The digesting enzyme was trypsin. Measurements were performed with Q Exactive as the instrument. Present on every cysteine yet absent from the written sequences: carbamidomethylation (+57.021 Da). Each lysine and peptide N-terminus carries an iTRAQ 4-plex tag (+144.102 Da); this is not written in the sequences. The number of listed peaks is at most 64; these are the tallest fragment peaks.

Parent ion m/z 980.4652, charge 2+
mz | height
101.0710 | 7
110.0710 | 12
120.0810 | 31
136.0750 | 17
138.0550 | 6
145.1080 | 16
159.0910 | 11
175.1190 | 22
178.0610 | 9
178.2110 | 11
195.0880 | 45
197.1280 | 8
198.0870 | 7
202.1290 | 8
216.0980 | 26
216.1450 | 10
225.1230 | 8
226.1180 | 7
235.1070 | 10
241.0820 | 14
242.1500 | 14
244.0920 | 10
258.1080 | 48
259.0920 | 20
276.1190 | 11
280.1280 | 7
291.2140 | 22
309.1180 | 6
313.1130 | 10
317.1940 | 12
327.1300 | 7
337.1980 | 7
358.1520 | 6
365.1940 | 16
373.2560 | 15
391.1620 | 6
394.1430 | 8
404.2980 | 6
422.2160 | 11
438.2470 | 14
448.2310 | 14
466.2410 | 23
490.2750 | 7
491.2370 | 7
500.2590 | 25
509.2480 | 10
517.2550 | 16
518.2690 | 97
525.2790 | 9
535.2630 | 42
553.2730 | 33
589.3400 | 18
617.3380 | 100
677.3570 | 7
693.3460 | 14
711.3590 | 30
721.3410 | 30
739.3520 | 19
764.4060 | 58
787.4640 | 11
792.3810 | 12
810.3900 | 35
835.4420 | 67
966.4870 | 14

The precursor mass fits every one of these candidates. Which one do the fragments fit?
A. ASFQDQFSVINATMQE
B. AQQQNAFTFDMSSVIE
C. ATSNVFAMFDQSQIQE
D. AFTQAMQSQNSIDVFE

Answer: C
Matching the b and y ions to the spectrum gives 3 for A, 1 for B, 8 for C and 1 for D.

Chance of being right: 99%
Peak identities: 617.3380 b5, 518.2690 b4, 835.4420 b7, 764.4060 b6, 258.1080 y2-H2O, 120.0810 imm(F), 216.0980 QS internal, 500.2590 b4-H2O, 259.0920 y2-NH3, 589.3400 a5, 145.1080 cleaved tag, 242.1500 QI internal, 966.4870 b8, 317.1940 b2, 276.1190 y2, 216.1450 b1, 244.0920 DQ internal, 394.1430 MFD internal, 490.2750 a4, 198.0870 QS-H2O internal, 101.0710 imm(Q), 391.1620 FDQ internal